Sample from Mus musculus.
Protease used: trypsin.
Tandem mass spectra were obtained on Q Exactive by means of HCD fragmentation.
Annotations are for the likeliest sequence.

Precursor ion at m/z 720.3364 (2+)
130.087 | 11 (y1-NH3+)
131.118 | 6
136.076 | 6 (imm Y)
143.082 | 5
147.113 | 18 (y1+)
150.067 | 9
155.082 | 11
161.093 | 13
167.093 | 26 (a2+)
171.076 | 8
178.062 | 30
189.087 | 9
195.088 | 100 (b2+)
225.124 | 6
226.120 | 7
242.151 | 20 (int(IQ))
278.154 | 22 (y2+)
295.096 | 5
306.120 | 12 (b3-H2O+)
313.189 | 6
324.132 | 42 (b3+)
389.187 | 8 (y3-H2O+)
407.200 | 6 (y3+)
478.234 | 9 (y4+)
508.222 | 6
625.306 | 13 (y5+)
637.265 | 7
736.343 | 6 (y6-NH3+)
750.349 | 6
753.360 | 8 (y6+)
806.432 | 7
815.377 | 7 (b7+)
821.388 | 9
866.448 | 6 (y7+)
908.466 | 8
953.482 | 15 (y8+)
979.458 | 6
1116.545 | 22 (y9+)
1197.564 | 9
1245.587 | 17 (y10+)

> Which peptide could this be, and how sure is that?
GHEYSIQFAEMK
Match probability: 0.99

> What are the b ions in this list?
b2, b3 and b7.